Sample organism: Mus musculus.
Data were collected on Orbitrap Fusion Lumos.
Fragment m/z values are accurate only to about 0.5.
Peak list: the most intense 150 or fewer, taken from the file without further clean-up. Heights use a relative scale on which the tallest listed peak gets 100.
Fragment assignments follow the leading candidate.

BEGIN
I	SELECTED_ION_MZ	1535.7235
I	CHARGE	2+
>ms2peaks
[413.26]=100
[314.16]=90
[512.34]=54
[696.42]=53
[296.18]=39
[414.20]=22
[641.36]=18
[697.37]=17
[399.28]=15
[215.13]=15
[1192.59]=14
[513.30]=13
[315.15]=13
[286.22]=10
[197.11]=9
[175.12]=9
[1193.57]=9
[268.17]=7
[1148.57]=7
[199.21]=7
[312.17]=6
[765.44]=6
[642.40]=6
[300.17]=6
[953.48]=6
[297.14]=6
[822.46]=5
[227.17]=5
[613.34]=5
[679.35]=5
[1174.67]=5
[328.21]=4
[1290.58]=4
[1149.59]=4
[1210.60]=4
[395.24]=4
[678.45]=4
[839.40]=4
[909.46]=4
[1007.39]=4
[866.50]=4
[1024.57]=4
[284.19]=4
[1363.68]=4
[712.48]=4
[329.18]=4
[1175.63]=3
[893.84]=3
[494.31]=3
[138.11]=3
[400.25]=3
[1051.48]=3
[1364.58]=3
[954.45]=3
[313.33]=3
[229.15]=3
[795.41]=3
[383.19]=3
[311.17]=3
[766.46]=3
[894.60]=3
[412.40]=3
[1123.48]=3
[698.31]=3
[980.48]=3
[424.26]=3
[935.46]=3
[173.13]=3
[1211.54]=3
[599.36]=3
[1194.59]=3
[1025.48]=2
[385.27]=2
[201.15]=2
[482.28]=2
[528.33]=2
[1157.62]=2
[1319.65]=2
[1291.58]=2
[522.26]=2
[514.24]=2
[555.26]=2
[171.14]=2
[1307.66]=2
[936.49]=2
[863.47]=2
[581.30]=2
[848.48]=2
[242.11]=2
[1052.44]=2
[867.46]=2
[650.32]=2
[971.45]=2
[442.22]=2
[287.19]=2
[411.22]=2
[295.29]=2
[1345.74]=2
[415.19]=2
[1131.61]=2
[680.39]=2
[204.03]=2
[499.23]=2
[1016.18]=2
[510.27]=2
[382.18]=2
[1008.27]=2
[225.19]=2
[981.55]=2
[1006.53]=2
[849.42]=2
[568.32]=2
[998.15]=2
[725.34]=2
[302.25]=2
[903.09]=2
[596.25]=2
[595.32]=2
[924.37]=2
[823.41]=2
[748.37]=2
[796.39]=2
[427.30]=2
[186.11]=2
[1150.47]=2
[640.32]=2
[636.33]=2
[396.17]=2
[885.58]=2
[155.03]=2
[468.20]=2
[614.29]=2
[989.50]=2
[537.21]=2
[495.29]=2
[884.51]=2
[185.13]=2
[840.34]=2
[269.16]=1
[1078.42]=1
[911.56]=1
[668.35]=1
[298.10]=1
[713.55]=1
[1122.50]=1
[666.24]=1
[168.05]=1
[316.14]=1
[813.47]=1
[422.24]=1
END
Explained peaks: y1 +R = 175.12 | y2 +H = 312.17 | y3 +S = 399.28 | y5 +SL = 599.36 | y6 +P = 696.42 | y7 +S(ph) = 863.47 | y9 +ST = 1051.48 | y11 +AA = 1193.57 | y12 +P = 1290.58 | b2 +(ac)-AT = 215.13 | b3 +V = 314.16 | b4 +V = 413.26 | b6 +VE = 641.36 | b7 +A = 712.48 | y5-18 = 581.30 | y6-18 = 678.45 | y6-17 = 679.35 | y7-98 = 765.44 | y8-98 = 866.50 | y9-98 = 953.48 | y10-98 = 1024.57 | y12-98 = 1192.59 | y14-98 = 1363.68 | b2-18 = 197.11 | b3-18 = 296.18 | b4-18 = 395.24 | b8-18 = 795.41 | a3 = 286.22 | a4 = 385.27 | a6 = 613.34 | y4 or b5 = 512.34 | y3 M+1 = 400.25 | b4 M+1 = 414.20 | b6 M+1 = 642.40 | y6-17 M+1 = 680.39 | y6 M+1 = 697.37 | b7 M+1 = 713.55 | y7-98 M+1 = 766.46 | b8-18 M+1 = 796.39 | y8-98 M+1 = 867.46 | y9-98 M+1 = 954.45 | y10-98 M+1 = 1025.48 | y9 M+1 = 1052.44 | y11 M+1 = 1194.59 | y12 M+1 = 1291.58 | y14-98 M+1 = 1364.58
Ranked matches:
1) (ac)-ATVVVEATEPEPSGSIGNPAASTS(ph)PSLSHR - 0.85
PTMs: acetylation on the N-terminus and phosphorylation on S24
Formula: C126H205N36O51P
Theoretical neutral mass: 3069.4292 Da
Error: +1.1 ppm
Explained intensity: 68%
Protein's organism: Mus musculus
Neutral mass: 3069.432 Da